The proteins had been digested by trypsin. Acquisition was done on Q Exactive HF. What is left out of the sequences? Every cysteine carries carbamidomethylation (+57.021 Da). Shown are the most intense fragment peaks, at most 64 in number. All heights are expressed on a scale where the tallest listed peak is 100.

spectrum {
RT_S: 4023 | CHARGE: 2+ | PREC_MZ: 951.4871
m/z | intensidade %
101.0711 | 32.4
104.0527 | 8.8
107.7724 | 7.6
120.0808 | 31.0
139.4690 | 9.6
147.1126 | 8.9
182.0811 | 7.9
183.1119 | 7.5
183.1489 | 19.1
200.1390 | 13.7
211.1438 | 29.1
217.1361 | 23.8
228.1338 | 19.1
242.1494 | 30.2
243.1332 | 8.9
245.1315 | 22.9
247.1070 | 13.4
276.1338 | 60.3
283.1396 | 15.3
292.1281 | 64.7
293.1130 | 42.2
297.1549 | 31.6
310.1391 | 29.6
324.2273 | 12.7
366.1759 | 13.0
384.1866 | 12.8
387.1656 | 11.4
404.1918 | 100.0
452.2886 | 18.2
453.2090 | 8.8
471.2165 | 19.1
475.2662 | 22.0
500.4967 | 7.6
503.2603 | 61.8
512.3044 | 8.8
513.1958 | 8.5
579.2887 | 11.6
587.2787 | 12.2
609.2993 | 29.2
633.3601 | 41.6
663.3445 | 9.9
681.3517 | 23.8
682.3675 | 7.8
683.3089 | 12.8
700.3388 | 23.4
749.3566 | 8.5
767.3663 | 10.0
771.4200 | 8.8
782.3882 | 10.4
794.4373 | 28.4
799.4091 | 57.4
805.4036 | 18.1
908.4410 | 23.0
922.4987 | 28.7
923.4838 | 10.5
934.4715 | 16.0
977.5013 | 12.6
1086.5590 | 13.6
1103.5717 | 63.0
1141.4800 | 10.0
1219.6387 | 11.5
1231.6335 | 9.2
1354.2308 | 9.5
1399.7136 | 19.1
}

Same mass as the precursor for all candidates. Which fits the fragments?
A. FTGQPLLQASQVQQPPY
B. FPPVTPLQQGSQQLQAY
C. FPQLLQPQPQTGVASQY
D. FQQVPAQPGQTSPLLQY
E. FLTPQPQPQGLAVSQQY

D, peptide FQQVPAQPGQTSPLLQY.

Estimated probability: 99%
Peak annotations: 101.0711 = immonium Q; 120.0808 = immonium F; 182.0811 = y1; 183.1489 = internal PL-CO; 200.1390 = internal QV-CO; 211.1438 = internal PL; 228.1338 = internal QV; 242.1494 = internal LQ; 276.1338 = b2; 283.1396 = internal QPG; 292.1281 = y2-H2O; 293.1130 = y2-NH3; 297.1549 = internal PAQ; 310.1391 = y2; 324.2273 = internal PLL; 384.1866 = internal PGQT; 387.1656 = b3-NH3; 404.1918 = b3; 452.2886 = internal PLLQ; 471.2165 = internal PGQTS; 475.2662 = a4; 503.2603 = b4; 579.2887 = internal PAQPGQ; 633.3601 = y5; 782.3882 = b7-NH3; 799.4091 = b7; 1103.5717 = y10; 1231.6335 = y11; 1399.7136 = y13